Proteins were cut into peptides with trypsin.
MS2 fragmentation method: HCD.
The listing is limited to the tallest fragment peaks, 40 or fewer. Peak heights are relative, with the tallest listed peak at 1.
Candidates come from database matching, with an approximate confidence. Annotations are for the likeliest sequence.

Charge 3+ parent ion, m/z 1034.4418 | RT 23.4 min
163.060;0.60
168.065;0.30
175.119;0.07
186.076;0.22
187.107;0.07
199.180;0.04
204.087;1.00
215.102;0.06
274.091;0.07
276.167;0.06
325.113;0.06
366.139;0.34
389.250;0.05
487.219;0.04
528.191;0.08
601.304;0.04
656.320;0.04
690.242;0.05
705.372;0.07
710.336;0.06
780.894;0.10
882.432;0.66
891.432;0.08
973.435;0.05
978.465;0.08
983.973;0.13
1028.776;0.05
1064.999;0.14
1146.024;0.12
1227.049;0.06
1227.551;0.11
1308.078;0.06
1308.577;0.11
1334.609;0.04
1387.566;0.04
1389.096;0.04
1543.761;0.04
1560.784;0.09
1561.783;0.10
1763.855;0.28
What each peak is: 175.119: y1, 187.107: a2, 215.102: b2, 1028.776: p-NH3+++, 1387.566: y28++
Top hit: DVLSC[Carbamidomethyl]TGTSNSASAN[Deamidated]SSGGSC[Carbamidomethyl]PSSHSSLTER, probability 0.15; else DVLSC[Carbamidomethyl]TGTSN[Deamidated]SASANSSGGSC[Carbamidomethyl]PSSHSSLTER, probability 0.15; else DVLSC[Carbamidomethyl]TGTSNSASANSSGGSC[Carbamidomethyl]PSSHSSLTER as its M+1 isotope, probability 0.10; else RC[Carbamidomethyl]QRSAMC[Carbamidomethyl]C[Carbamidomethyl]PGTVC[Carbamidomethyl]VNDVC[Carbamidomethyl]TAVENTR, probability 0.05; else anything else, probability 0.55